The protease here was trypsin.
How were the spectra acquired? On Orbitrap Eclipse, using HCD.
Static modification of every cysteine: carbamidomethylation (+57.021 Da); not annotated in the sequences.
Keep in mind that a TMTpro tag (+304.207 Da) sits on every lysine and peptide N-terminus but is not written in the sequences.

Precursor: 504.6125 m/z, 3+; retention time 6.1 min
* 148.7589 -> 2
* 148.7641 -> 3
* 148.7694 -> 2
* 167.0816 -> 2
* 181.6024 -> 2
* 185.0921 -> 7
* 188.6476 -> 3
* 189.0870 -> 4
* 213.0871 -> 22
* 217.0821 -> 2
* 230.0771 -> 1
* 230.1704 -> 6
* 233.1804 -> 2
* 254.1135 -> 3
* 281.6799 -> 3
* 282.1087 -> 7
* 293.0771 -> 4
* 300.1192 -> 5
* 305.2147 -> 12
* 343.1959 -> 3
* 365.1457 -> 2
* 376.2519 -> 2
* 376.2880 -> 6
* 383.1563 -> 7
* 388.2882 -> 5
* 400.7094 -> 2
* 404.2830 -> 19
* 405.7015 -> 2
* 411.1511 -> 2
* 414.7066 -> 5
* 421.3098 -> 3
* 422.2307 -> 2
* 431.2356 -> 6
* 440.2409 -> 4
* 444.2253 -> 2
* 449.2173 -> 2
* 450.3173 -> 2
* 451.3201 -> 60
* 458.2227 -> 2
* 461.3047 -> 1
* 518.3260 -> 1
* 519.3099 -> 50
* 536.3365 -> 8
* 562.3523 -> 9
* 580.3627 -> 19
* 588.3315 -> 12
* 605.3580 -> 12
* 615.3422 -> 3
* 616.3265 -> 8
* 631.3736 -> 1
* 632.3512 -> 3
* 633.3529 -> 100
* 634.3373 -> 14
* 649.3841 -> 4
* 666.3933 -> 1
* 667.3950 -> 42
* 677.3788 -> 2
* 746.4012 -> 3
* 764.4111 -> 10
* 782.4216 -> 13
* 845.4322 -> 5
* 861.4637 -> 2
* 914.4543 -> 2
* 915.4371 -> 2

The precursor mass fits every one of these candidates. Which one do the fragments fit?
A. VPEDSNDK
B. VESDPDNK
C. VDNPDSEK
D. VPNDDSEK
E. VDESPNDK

C, sequence VDNPDSEK. Compare the matched b and y ions: 2 for A, 2 for B, 9 for C, 6 for D and 3 for E.

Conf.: 99%
Explained peaks: y1 +K = 451.3201, y2 +E = 580.3627, y3 +S = 667.3950, y4 +D = 782.4216, y5++ +P = 440.2409, b1 +V = 404.2830, b2 +D = 519.3099, b3 +N = 633.3529, b5 +PD = 845.4322, y2-H2O = 562.3523, y2-H2O++ = 281.6799, y3-H2O = 649.3841, y4-H2O = 764.4111, y5-H2O = 861.4637, y5-H2O++ = 431.2356, b3-H2O = 615.3422, b3-NH3 = 616.3265, b6-H2O = 914.4543, b6-NH3 = 915.4371, a1 = 376.2880, a3 = 605.3580, internal PD-CO = 185.0921, internal SE-CO = 189.0870, internal PD = 213.0871, internal SE = 217.0821, internal DN = 230.0771, internal PDS-H2O = 282.1087, internal PDS = 300.1192, whole tag = 305.2147